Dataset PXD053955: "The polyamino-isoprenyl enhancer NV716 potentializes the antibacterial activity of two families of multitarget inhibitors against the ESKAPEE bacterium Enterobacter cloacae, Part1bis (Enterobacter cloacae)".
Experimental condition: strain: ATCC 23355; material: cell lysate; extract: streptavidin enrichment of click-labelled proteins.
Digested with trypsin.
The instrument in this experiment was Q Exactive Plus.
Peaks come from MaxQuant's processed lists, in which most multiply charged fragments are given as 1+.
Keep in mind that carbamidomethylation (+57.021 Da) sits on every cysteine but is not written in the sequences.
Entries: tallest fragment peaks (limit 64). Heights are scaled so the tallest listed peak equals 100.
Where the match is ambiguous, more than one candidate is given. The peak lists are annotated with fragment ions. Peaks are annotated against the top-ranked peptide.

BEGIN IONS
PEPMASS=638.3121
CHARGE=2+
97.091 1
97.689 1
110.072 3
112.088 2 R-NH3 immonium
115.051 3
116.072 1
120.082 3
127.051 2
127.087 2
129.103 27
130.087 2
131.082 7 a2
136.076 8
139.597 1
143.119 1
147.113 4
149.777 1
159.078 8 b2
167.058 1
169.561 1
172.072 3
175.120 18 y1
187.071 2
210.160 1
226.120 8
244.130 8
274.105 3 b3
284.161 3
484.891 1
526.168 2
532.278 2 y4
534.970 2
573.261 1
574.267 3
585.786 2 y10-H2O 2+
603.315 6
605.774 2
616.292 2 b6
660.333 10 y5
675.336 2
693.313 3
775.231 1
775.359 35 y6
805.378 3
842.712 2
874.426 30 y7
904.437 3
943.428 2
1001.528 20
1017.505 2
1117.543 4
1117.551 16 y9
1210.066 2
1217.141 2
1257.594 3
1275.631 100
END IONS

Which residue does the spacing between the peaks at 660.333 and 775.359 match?
Spacing 115.026 -> aspartate (D), residue mass 115.027.

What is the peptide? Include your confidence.
1. SADKVDQEVER (0.99)

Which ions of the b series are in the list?
b2, b3 and b6.

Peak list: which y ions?
y1, y4, y5, y6, y7 and y9.

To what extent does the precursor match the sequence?
Theoretical m/z = 638.3124, thus error = -0.5 ppm.

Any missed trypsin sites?
The count is 1, after K4.